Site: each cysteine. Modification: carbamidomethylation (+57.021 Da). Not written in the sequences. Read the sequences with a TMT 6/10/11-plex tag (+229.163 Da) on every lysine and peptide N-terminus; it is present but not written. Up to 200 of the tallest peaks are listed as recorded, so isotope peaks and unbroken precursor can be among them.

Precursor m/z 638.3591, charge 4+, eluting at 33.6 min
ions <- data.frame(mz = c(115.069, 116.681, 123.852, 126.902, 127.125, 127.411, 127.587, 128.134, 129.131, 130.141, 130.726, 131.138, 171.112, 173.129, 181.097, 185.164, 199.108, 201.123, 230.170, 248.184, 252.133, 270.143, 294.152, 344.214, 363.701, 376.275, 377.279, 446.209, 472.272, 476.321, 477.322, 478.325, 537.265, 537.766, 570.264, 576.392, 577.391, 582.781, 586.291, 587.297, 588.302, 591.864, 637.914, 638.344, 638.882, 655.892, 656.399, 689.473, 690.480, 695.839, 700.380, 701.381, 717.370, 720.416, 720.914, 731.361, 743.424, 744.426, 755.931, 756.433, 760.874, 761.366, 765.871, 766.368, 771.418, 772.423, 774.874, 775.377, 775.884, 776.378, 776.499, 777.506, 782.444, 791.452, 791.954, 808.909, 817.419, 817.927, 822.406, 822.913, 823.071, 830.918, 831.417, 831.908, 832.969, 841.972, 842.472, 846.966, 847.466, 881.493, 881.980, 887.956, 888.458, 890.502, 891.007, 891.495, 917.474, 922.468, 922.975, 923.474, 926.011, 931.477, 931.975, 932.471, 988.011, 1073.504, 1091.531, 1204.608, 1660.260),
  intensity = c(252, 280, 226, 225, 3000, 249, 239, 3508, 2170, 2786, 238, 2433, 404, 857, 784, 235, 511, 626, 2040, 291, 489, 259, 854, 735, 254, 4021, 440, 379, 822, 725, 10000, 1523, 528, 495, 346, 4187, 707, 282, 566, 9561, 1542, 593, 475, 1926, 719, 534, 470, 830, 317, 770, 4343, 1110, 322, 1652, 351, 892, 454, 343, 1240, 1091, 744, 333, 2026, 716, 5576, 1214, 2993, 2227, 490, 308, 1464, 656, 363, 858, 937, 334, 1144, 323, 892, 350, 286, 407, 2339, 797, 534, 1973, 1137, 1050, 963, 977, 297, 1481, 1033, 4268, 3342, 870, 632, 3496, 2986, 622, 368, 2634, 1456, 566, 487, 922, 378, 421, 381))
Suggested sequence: unassigned

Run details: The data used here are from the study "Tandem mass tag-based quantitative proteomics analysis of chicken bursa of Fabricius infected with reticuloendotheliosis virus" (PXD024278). The material is from Gallus gallus. Experimental condition: strain: specific-pathogen-free chicken; material: bursa of Fabricius; fraction: 5. The proteins underwent trypsin digestion. Spectra were recorded on Q Exactive Plus using HCD fragmentation.